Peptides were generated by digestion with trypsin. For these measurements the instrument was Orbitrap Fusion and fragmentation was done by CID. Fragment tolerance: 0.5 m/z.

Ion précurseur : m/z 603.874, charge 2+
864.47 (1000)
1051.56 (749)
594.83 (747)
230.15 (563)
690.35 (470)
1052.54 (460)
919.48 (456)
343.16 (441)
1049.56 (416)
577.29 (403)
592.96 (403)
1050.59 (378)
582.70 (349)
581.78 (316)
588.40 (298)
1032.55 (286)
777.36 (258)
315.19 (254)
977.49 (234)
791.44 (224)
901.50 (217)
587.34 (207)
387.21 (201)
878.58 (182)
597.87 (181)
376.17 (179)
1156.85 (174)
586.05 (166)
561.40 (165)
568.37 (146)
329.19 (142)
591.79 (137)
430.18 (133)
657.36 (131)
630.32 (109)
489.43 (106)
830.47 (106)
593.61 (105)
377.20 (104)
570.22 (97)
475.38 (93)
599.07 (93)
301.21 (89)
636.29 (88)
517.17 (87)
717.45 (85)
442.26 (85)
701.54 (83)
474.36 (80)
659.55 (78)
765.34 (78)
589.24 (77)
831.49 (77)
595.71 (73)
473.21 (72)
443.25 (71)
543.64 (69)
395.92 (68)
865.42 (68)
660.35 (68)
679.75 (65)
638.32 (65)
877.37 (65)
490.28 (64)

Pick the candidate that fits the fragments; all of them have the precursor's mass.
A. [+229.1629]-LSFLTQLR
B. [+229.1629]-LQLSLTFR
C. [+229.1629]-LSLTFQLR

Answer: A

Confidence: 99%
Fragment annotation: a1 at 315.19; b1 at 343.16; b2 at 430.18; y4 at 517.17; b3 at 577.29; precursor-H2O(2+) at 594.83; y5 at 630.32; b4 at 690.35; y6 at 777.36; b5 at 791.44; y7 at 864.47; y7 iso1 at 865.42; b6-H2O at 901.50; b6 at 919.48; b7 at 1032.55